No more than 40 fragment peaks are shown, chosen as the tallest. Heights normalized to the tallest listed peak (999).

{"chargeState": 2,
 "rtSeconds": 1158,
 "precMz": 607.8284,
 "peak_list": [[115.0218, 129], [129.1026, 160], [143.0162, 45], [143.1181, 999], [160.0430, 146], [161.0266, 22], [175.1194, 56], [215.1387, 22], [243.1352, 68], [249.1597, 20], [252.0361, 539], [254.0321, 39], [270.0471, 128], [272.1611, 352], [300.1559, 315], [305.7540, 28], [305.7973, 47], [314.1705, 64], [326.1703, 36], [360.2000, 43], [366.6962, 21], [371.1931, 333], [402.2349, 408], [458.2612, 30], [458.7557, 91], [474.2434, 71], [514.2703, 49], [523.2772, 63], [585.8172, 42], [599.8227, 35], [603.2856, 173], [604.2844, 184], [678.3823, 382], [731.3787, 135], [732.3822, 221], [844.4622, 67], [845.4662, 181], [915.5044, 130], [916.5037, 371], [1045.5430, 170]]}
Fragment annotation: 175.1194 -> y1, 272.1611 -> a2, 300.1559 -> b2, 360.2000 -> y4, 371.1931 -> b3, 474.2434 -> y5, 603.2856 -> y6, 731.3787 -> y7, 844.4622 -> y8, 915.5044 -> y9
Potential peptides:
1. LE(+57.02)ALKENGGAR (35%)
2. (+57.02)-LEALKENGGAR (35%)
The peaks do not settle the modification site.
Precursor neutral mass: 1213.642 Da

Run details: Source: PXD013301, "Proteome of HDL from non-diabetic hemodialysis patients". The material is from Homo sapiens. Sample details: material: HDL from plasma; clinical group: hemodialysis, non-diabetic. Proteolysis: trypsin. Acquired on Q Exactive.